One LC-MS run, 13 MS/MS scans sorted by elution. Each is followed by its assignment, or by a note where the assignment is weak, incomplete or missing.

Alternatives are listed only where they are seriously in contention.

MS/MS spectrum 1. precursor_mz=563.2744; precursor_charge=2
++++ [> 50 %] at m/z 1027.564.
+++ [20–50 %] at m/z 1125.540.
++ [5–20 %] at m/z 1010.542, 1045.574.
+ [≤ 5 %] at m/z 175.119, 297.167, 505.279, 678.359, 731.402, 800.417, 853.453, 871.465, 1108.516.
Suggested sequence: RAS(+79.97)QVLSER, probable
Elemental formula: C42H77N16O18P; Precursor mass error: +0.3 ppm; Backbone bonds with an ion: 2 of 8; Neutral mass: 1124.534 Da
Marked peaks:
m/z 175.119: y1
m/z 731.402: y6
m/z 800.417: y7-H3PO4
m/z 871.465: y8-H3PO4
m/z 297.167: b3-H3PO4
m/z 853.453: b8-H3PO4
m/z 1125.540: parent

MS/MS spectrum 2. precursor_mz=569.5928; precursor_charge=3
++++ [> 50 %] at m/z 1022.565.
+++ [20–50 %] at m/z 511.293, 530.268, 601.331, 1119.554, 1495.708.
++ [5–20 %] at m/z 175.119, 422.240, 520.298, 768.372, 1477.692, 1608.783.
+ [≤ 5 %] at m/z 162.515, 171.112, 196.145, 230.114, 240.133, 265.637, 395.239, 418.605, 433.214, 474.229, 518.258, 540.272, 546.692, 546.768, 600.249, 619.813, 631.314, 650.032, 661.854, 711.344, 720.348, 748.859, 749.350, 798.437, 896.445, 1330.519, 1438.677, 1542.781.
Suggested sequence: IGS(+79.97)MDNIKHTPGGGSR, confident
Elemental formula: C66H112N23O26PS; Precursor mass error: -2.4 ppm; Backbone bonds with an ion: 7 of 15; Neutral mass: 1705.757 Da
Marked peaks:
m/z 175.119: y1
m/z 433.214: y5
m/z 530.268: y6
m/z 265.637: y6^2
m/z 631.314: y7
m/z 768.372: y8
m/z 619.813: y12^2
m/z 171.112: b2
m/z 1438.677: y14-H3PO4
m/z 1495.708: y15-H3PO4
m/z 240.133: b3-H3PO4
m/z 600.249: b6-H3PO4
m/z 540.272: b10-H3PO4^2

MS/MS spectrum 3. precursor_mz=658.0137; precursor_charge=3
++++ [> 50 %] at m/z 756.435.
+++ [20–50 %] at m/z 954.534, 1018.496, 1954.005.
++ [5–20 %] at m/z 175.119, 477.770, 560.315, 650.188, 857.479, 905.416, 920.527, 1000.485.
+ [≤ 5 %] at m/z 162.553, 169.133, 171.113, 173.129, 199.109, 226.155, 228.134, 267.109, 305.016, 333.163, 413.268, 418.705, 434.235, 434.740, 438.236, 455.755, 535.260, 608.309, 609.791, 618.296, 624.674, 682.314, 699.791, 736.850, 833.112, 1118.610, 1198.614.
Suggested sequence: TSNS(+79.97)PKPLLPTPVKQER, likely; TS(+79.97)NSPKPLLPTPVKQER, unlikely; T(+79.97)SNSPKPLLPTPVKQER, unlikely
Positional isomers that this scan does not fully resolve.
Neutral mass: 1971.019 Da
Marked peaks (first sequence):
m/z 175.119: y1
m/z 560.315: y4
m/z 756.435: y6
m/z 857.479: y7
m/z 954.534: y8
m/z 477.770: y8^2
m/z 905.416: b8
m/z 1018.496: b9
m/z 920.527: b9-H3PO4
m/z 1000.485: b9-H2O
m/z 1118.610: b11-H3PO4
m/z 171.113: internal-PT-CO
m/z 199.109: internal-PT
m/z 226.155: internal-PK

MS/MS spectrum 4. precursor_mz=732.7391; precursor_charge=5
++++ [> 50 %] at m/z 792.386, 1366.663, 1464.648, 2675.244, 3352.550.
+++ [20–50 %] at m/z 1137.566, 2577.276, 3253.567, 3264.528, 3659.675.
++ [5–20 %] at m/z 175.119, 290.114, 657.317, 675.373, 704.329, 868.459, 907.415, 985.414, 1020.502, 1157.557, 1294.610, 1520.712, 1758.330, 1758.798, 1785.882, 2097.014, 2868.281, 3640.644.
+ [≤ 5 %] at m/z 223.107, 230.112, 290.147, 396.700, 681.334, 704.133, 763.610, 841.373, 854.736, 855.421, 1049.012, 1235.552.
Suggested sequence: GSYSSQHTHPGPELRPLQS(+79.97)PEHHIDPIYEDR, probable
Elemental formula: C156H232N47O54P; Precursor mass error: +0.0 ppm; Backbone bonds with an ion: 11 of 30; Neutral mass: 3658.659 Da
Marked peaks:
m/z 175.119: y1
m/z 290.147: y2
m/z 792.386: y6
m/z 396.700: y6^2
m/z 907.415: y7
m/z 1020.502: y8
m/z 1157.557: y9
m/z 1294.610: y10
m/z 1520.712: y12
m/z 2675.244: y22
m/z 3352.550: y28
m/z 1758.330: y29^2
m/z 985.414: b9
m/z 2868.281: b25
m/z 2577.276: y22-H3PO4
m/z 290.114: b3-H2O
m/z 3659.675: parent

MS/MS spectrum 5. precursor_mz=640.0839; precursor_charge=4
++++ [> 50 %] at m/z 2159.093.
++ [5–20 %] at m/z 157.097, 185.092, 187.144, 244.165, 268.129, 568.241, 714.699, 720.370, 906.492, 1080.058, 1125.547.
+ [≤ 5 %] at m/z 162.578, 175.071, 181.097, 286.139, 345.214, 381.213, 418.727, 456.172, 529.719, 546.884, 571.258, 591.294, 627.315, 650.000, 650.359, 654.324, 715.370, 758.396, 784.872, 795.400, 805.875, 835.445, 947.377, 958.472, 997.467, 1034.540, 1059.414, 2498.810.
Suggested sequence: SPTLPDNEKGQLDKQAETFITPK, probable
Elemental formula: C112H181N29O39; Precursor mass error: -0.3 ppm; Backbone bonds with an ion: 6 of 22; Neutral mass: 2556.306 Da
Marked peaks:
m/z 244.165: y2
m/z 345.214: y3
m/z 906.492: y8
m/z 2159.093: y19
m/z 1080.058: y19^2
m/z 720.370: y19^3
m/z 185.092: b2
m/z 286.139: b3
m/z 268.129: b3-H2O
m/z 381.213: b4-H2O
m/z 157.097: a2
m/z 456.172: internal-PDNE

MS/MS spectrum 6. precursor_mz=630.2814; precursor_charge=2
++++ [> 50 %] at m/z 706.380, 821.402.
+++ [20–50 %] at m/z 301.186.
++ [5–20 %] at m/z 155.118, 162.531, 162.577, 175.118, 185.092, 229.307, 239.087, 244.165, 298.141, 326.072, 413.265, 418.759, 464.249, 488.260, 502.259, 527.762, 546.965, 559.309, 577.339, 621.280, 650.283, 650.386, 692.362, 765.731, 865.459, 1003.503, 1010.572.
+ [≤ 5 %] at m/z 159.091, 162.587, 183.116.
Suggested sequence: ASS(+79.97)LDELYGPK, probable; AS(+79.97)SLDELYGPK, unlikely
Positional isomers that this scan does not fully resolve.
Elemental formula: C52H83N12O22P; Precursor mass error: -0.0 ppm; Backbone bonds with an ion: 7 of 10; Neutral mass: 1258.548 Da
Marked peaks (first sequence):
m/z 244.165: y2
m/z 301.186: y3
m/z 464.249: y4
m/z 577.339: y5
m/z 706.380: y6
m/z 821.402: y7
m/z 326.072: b3
m/z 1003.503: y9-H3PO4
m/z 502.259: y9-H3PO4^2
m/z 621.280: parent-H2O^2

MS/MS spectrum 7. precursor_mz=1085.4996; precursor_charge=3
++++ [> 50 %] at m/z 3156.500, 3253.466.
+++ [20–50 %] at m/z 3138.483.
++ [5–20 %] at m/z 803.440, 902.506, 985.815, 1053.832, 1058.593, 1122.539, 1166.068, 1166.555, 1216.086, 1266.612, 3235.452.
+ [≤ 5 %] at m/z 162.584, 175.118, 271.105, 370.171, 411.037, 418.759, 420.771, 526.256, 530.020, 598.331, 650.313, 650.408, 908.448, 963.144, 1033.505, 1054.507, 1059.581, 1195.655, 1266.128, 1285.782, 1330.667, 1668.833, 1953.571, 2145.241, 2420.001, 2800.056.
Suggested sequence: S(+79.97)NSVQQTVSHGYAFSQEEHGVVSQSQVVR, possible; SNS(+79.97)VQQTVSHGYAFSQEEHGVVSQSQVVR, possible
Positional isomers that this scan does not fully resolve.
Neutral mass: 3253.477 Da
Marked peaks (first sequence):
m/z 175.118: y1
m/z 803.440: y7
m/z 902.506: y8
m/z 1058.593: y10
m/z 1195.655: y11
m/z 598.331: y11^2
m/z 1668.833: y15
m/z 908.448: y16^2
m/z 1122.539: y20^2
m/z 1166.068: y21^2
m/z 1266.128: y23^2
m/z 271.105: b3-H3PO4
m/z 370.171: b4-H3PO4

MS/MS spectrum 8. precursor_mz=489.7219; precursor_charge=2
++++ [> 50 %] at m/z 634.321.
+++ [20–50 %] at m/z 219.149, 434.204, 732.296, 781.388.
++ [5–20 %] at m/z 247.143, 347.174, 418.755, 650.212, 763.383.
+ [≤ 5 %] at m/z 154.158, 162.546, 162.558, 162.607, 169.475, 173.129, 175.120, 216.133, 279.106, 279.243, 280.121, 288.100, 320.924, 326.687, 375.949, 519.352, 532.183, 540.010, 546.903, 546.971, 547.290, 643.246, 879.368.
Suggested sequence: VFSLSMS(+79.97)K, probable; VFSLS(+79.97)MSK, unlikely
Positional isomers that this scan does not fully resolve.
Elemental formula: C40H68N9O15PS; Precursor mass error: -0.1 ppm; Backbone bonds with an ion: 3 of 7; Neutral mass: 977.429 Da
Marked peaks (first sequence):
m/z 532.183: y4
m/z 732.296: y6
m/z 879.368: y7
m/z 247.143: b2
m/z 216.133: y2-H3PO4
m/z 347.174: y3-H3PO4
m/z 434.204: y4-H3PO4
m/z 547.290: y5-H3PO4
m/z 634.321: y6-H3PO4
m/z 781.388: y7-H3PO4
m/z 219.149: a2

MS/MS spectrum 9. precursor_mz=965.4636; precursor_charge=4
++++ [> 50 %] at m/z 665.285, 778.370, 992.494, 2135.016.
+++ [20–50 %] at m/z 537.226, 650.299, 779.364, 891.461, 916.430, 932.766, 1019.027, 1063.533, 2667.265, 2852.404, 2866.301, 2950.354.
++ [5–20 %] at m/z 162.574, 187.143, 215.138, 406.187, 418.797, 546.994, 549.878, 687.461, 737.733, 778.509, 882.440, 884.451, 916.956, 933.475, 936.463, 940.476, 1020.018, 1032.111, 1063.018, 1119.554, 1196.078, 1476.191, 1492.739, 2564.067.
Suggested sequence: YDKPPLRPHLY(+79.97)PQHSVDLATEEEATLIQMC(+57.02)AR, possible; YDKPPLRPHLYPQHS(+79.97)VDLATEEEATLIQMC(+57.02)AR, unlikely; YDKPPLRPHLYPQHSVDLAT(+79.97)EEEATLIQMC(+57.02)AR, unlikely
Positional isomers that this scan does not fully resolve.
Neutral mass: 3857.825 Da
Marked peaks (first sequence):
m/z 406.187: y3
m/z 537.226: y4
m/z 665.285: y5
m/z 778.370: y6
m/z 891.461: y7
m/z 992.494: y8
m/z 1063.533: y9
m/z 2667.265: b22
m/z 932.766: b23^3
m/z 1196.078: b20-H2O^2
m/z 2950.354: b25-H2O
m/z 1476.191: b25-NH3^2
m/z 187.143: internal-TL-CO
m/z 215.138: internal-TL

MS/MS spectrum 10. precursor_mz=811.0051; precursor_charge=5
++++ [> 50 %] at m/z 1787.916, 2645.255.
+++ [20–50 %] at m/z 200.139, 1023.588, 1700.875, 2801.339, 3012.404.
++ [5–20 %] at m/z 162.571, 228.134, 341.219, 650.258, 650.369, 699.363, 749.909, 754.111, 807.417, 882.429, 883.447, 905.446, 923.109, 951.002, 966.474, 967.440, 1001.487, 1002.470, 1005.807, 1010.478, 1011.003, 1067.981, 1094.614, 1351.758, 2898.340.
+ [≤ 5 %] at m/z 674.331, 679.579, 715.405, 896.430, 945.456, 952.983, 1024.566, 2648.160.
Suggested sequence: QKDVKPKPTSIDDS(+79.97)TALDMLSSDFSAVAPVKPSAPEAK, unlikely; QKDVKPKPTS(+79.97)IDDSTALDMLSSDFSAVAPVKPSAPEAK, unlikely; QKDVKPKPT(+79.97)SIDDSTALDMLSSDFSAVAPVKPSAPEAK, unlikely; QKDVKPKPTSIDDST(+79.97)ALDMLSSDFSAVAPVKPSAPEAK, unlikely
Positional isomers that this scan does not fully resolve.
Neutral mass: 4049.989 Da
Marked peaks (first sequence):
m/z 699.363: y7
m/z 1023.588: y10
m/z 1094.614: y11
m/z 1351.758: y14
m/z 749.909: y15^2
m/z 807.417: y16^2
m/z 1700.875: y17
m/z 1787.916: y18
m/z 951.002: y19^2
m/z 896.430: b16^2
m/z 952.983: b17^2
m/z 1010.478: b18^2
m/z 200.139: y2-H2O
m/z 3012.404: y29-NH3
m/z 1001.487: b18-H2O^2

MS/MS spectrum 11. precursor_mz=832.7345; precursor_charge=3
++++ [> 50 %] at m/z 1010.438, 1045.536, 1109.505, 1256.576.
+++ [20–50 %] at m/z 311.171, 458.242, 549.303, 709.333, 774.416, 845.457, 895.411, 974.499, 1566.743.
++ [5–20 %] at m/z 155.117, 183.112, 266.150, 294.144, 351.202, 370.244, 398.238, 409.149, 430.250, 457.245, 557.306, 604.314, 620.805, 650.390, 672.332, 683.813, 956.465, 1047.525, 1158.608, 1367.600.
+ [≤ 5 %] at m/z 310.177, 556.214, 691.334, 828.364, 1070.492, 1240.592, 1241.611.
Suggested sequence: GLGGIKPS(+79.97)MSDTNLAEAGLFFYK, possible; GLGGIKPSMS(+79.97)DTNLAEAGLFFYK, unlikely; GLGGIKPSMSDT(+79.97)NLAEAGLFFYK, unlikely
Positional isomers that this scan does not fully resolve.
Neutral mass: 2495.182 Da
Marked peaks (first sequence):
m/z 310.177: y2
m/z 457.245: y3
m/z 604.314: y4
m/z 774.416: y6
m/z 845.457: y7
m/z 974.499: y8
m/z 1045.536: y9
m/z 398.238: b5
m/z 294.144: y4-NH3^2
m/z 1240.592: b13-H3PO4
m/z 620.805: b13-H3PO4^2
m/z 370.244: a5

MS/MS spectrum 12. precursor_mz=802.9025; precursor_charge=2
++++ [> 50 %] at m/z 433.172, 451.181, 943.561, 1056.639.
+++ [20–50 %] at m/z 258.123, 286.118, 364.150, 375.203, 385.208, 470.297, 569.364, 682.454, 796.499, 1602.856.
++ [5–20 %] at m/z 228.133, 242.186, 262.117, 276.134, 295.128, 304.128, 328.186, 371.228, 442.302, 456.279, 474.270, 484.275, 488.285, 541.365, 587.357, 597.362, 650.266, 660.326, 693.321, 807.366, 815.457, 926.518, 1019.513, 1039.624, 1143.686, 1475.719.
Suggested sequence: LKEVVLNFLSS(+79.97)FE, confident
Elemental formula: C72H114N15O24P; Precursor mass error: +0.4 ppm; Backbone bonds with an ion: 10 of 12; Neutral mass: 1603.790 Da
Marked peaks:
m/z 295.128: y2
m/z 242.186: b2
m/z 371.228: b3
m/z 470.297: b4
m/z 569.364: b5
m/z 682.454: b6
m/z 796.499: b7
m/z 943.561: b8
m/z 1056.639: b9
m/z 1143.686: b10
m/z 364.150: y3-H3PO4
m/z 451.181: y4-H3PO4
m/z 1039.624: b9-NH3
m/z 442.302: a4
m/z 228.133: internal-LN
m/z 262.117: internal-NF
m/z 328.186: internal-EVV
m/z 375.203: internal-LNF
m/z 456.279: internal-KEVV
m/z 474.270: internal-VLNF
m/z 488.285: internal-LNFL

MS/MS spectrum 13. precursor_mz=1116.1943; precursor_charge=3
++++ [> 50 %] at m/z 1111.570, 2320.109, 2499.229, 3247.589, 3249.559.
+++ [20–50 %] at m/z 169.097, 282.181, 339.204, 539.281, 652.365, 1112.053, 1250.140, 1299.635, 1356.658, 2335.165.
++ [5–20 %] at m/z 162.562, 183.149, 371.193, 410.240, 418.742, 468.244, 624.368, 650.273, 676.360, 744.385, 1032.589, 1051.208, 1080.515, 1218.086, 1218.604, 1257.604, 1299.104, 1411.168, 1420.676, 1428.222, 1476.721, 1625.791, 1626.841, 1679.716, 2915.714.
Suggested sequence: APIQELYNPALESVAS(+79.97)LDDLQRS(+79.97)WETLK, unlikely; APIQELYNPALES(+79.97)VASLDDLQRS(+79.97)WETLK, unlikely; APIQELYNPALESVAS(+79.97)LDDLQRSWET(+79.97)LK, unlikely; APIQELYNPALESVASLDDLQRS(+79.97)WET(+79.97)LK, unlikely
Positional isomers that this scan does not fully resolve.
Neutral mass: 3345.561 Da
Marked peaks (first sequence):
m/z 676.360: y5
m/z 169.097: b2
m/z 282.181: b3
m/z 410.240: b4
m/z 539.281: b5
m/z 652.365: b6
m/z 2320.109: y20-H3PO4
m/z 1299.104: y22-H3PO4^2
m/z 624.368: a6
m/z 339.204: internal-PIQ
m/z 371.193: internal-IQE
m/z 468.244: internal-PIQE

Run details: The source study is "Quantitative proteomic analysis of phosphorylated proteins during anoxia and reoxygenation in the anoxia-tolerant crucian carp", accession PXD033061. Sampled organism(s): Carassius carassius. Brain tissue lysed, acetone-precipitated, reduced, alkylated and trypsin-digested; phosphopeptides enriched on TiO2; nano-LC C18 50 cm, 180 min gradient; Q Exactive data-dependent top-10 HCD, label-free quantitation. Sample conditions: material: brain; extract: phosphopeptides (TiO2 enrichment). The peptides result from digestion with trypsin. For these measurements the instrument was Q Exactive.